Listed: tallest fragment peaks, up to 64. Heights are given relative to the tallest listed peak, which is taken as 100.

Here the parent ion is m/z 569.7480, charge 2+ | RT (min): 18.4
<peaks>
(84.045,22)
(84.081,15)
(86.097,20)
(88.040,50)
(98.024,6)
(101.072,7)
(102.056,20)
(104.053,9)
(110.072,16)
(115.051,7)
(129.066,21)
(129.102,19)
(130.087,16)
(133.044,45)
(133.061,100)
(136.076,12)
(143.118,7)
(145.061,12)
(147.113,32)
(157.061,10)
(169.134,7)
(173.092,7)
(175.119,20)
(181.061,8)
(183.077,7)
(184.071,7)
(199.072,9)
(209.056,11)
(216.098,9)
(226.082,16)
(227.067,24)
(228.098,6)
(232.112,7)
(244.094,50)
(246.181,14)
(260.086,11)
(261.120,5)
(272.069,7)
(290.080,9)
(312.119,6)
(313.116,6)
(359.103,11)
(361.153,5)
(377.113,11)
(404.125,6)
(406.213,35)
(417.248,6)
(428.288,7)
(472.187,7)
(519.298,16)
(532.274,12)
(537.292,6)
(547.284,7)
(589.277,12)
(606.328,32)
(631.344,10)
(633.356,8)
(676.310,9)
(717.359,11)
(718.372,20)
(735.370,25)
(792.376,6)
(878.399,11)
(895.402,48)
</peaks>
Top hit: DQC[+57.0215]ESLC[+57.0215]VK (0.99)
Chemical formula: C44H75N13O18S2
Error: +1.8 ppm
Explained intensity: 55%
Observed mass: 1137.481 Da
Order not fixed by the main ion series: D1-Q2
Fragment annotation: 84.045 [immonium E-H2O]; 84.081 [immonium K-NH3]; 86.097 [immonium L/I]; 88.040 [a(1)]; 101.072 [immonium Q]; 102.056 [immonium E]; 129.102 [y(1)-H2O]; 130.087 [y(1)-NH3]; 133.044 [immonium C(cam)]; 147.113 [y(1)]; 216.098 [a(2)]; 226.082 [b(2)-H2O]; 227.067 [b(2)-NH3]; 244.094 [b(2)]; 246.181 [y(2)]; 359.103 [int(C[+57.0215]ES-H2O)]; 361.153 [int(SLC[+57.0215])]; 377.113 [int(C[+57.0215]ES)]; 404.125 [b(3)]; 406.213 [y(3)]; 519.298 [y(4)]; 606.328 [y(5)]; 717.359 [y(6)-H2O]; 735.370 [y(6)]; 895.402 [y(7)]

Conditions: Cleavage enzyme: trypsin. The fragmentation method was HCD.